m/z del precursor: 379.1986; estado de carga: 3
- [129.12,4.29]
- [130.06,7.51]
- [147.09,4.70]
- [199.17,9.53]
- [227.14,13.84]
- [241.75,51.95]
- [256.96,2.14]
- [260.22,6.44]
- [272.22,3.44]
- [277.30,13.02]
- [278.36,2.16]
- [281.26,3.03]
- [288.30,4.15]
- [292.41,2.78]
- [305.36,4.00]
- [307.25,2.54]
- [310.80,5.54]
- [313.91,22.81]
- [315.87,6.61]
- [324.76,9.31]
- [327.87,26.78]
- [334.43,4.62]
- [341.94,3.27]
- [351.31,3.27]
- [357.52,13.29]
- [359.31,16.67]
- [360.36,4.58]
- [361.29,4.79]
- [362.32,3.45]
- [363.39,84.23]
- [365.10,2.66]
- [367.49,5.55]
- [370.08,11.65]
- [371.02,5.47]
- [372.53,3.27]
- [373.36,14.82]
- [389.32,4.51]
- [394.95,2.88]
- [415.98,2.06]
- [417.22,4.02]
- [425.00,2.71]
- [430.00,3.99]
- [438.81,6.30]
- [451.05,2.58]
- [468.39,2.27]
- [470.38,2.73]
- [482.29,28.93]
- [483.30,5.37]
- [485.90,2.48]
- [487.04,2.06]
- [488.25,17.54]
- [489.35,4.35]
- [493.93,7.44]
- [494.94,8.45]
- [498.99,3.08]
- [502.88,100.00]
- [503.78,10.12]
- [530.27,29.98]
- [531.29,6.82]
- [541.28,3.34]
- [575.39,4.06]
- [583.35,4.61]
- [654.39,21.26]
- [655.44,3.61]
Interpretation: MKDWSEVIK
ID confidence: 99%
Elemental formula: C51H82N12O15S
Calculated mass: 1134.5743 Da
Explained intensity: 26%
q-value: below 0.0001
Measured neutral mass: 1134.574 Da
Matched peaks:
* 147.09 = y1
* 324.76 = b5^2+
* 359.31 = y3
* 360.36 = y3 isotope
* 373.36 = parent-18^3+
* 488.25 = y4
* 489.35 = y4 isotope
* 502.88 = y8^2+
* 575.39 = y5

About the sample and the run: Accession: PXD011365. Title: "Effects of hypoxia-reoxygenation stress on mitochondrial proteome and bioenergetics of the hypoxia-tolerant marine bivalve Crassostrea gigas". The biological material was derived from Magallana gigas. The sample: material: gill mitochondria; extract: phosphoprotein-enriched mitochondrial proteins. Enzymatic digestion was performed using trypsin. The fragmentation method was CID. Fragment masses are of low resolution, good to about 0.5 m/z.